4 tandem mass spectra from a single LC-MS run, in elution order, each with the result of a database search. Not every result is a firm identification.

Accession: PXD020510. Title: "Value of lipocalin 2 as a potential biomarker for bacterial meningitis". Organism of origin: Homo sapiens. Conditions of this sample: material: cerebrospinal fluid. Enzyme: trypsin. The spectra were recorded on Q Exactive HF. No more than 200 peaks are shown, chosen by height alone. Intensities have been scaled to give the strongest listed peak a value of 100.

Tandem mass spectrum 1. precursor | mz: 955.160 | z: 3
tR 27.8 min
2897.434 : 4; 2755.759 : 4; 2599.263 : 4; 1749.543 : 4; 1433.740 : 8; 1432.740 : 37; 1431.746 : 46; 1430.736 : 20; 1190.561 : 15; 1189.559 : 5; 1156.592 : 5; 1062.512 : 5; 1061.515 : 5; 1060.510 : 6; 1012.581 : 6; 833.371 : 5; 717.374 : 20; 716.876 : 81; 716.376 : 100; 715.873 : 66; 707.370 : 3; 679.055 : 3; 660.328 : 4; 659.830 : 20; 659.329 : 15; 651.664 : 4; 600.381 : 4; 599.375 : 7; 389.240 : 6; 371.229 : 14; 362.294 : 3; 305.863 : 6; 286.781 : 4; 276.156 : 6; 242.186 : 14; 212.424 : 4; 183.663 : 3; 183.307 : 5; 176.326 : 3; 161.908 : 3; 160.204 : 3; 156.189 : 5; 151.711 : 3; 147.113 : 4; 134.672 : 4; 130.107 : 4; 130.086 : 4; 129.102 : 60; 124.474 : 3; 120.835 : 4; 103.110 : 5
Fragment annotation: no assignments
Best match: no peptide assigned

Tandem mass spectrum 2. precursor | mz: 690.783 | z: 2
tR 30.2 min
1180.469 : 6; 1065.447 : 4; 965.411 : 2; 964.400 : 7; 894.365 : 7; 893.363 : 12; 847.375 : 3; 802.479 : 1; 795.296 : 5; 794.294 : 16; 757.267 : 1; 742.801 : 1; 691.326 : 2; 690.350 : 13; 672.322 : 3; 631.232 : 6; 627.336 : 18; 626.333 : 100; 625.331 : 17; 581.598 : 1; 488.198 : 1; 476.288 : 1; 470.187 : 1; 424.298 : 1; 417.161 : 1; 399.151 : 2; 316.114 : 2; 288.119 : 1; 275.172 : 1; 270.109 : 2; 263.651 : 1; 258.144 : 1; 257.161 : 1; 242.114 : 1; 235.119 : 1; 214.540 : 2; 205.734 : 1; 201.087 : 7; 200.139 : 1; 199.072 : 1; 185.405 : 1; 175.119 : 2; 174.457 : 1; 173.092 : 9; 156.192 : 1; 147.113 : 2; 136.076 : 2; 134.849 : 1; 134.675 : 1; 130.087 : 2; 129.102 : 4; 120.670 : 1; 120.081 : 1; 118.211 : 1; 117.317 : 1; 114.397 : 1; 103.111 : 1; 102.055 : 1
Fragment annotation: 175.119 y1, 631.232 y4, 794.294 y5, 893.363 y6, 964.400 y7, 1065.447 y8, 1180.469 y9, 201.087 b2, 316.114 b3, 417.161 b4, 488.198 b5, 399.151 b4-H2O, 470.187 b5-H2O, 173.092 a2, 288.119 a3, 102.055 imm E, 136.076 imm Y, 795.296 y5 13C, 894.365 y6 13C, 965.411 y7 13C
Best match: AEDTAVYYC[+119.0041]AR 0.40

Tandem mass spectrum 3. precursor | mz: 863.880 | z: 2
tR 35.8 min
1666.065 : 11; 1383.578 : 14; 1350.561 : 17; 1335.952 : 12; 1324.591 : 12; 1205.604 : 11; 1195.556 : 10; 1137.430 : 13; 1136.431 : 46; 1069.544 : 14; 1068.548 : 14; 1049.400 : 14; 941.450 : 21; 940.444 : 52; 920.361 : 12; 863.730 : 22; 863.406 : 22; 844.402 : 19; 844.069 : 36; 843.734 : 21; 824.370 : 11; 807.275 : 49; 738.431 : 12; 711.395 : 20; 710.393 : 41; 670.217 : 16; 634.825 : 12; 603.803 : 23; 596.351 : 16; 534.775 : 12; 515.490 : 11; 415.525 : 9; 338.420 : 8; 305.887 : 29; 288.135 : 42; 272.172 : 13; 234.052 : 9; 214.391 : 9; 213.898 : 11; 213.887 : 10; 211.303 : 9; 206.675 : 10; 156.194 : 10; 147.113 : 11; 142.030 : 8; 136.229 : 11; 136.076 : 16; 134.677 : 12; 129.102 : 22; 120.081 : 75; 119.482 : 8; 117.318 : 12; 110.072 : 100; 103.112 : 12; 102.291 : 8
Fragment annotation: 147.113 y1, 670.217 y3, 807.275 y4, 920.361 y5, 1049.400 y6, 1136.431 y7, 1350.561 y9, 129.102 y1-H2O, 288.135 b3-H2O, 110.072 imm H, 120.081 imm F, 1137.430 y7 13C
Best match: GTFATLSELHC[+305.0682]DK 0.40

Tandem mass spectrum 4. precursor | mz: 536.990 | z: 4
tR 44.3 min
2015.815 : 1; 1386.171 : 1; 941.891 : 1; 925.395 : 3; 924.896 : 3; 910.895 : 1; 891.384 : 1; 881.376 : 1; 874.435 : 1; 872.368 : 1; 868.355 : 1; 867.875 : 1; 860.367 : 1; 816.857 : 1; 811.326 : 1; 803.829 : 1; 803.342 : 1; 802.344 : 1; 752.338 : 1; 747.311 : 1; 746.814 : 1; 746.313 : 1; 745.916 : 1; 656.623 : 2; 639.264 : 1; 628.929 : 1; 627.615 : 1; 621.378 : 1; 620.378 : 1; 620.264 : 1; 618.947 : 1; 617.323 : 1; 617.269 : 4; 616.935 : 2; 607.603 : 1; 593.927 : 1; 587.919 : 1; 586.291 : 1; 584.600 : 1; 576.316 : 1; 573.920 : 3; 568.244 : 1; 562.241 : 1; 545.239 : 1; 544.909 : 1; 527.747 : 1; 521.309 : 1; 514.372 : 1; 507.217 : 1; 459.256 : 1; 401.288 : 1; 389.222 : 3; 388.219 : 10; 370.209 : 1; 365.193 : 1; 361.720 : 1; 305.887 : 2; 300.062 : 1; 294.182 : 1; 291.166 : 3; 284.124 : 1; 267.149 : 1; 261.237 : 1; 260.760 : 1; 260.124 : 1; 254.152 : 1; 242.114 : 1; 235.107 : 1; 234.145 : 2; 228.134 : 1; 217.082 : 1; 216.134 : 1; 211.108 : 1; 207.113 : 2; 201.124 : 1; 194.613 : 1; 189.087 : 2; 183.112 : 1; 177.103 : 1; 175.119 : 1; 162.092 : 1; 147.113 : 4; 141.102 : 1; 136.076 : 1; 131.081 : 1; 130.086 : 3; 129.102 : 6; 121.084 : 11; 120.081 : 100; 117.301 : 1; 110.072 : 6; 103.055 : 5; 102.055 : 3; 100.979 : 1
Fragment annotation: 147.113 y1, 234.145 y2, 291.166 y3, 388.219 y4, 194.613 y4^2, 459.256 y5, 228.134 b2, 365.193 b3, 129.102 y1-H2O, 130.086 y1-NH3, 216.134 y2-H2O, 370.209 y4-H2O, 881.376 y16-H2O^2, 211.108 b2-NH3, 189.087 internal-SE-CO, 207.113 internal-FS-CO, 217.082 internal-SE, 235.107 internal-FS, 242.114 internal-PGS, 102.055 imm E, 110.072 imm H, 120.081 imm F, 121.084 imm F 13C, 389.222 y4 13C
Best match: INHCRFDEFFSEGCAPGSK at M+1 0.90